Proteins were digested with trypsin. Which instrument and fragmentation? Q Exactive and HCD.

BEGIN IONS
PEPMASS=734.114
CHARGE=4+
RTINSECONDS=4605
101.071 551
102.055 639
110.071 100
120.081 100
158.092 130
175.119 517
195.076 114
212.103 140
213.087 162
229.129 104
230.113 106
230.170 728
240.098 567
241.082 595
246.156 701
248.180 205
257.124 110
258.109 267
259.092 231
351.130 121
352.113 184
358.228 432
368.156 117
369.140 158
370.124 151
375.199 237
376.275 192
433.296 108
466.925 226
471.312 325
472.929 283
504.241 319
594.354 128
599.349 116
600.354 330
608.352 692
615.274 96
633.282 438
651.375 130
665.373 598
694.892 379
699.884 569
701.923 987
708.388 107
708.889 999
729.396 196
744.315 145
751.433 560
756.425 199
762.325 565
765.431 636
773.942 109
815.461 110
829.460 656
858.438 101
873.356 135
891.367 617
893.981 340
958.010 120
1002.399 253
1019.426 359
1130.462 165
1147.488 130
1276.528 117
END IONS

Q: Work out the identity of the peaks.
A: 101.071 = immonium Q, 102.055 = immonium E, 158.092 = y1-NH3, 175.119 = y1, 229.129 = y2-NH3, 230.113 = int(QE-CO), 230.170 = intact tag, 240.098 = int(QE-H2O), 241.082 = int(EE-H2O), 246.156 = y2, 257.124 = int(QQ), 258.109 = int(QE), 259.092 = int(EE), 358.228 = b1, 375.199 = y3, 471.312 = b2, 504.241 = y4, 599.349 = b6-H2O++, 600.354 = b3, 608.352 = b6++, 615.274 = y5-H2O, 633.282 = y5, 665.373 = b7++, 699.884 = b8-H2O++, 708.889 = b8++, 729.396 = b4, 744.315 = y6-H2O, 756.425 = b9-H2O++, 762.325 = y6, 765.431 = b9++, 829.460 = b10++, 858.438 = b5, 873.356 = y7-H2O, 891.367 = y7, 893.981 = b11++, 958.010 = b12++, 1002.399 = y8-NH3, 1019.426 = y8, 1130.462 = y9-NH3, 1147.488 = y9, 1276.528 = y10

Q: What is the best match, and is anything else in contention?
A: (tmt)-QLEEEK(tmt)NSLQEQQEEEEEAR, probability 99%

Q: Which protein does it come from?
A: Myosin-10 (Myh10, Q61879), residues 1340 to 1359.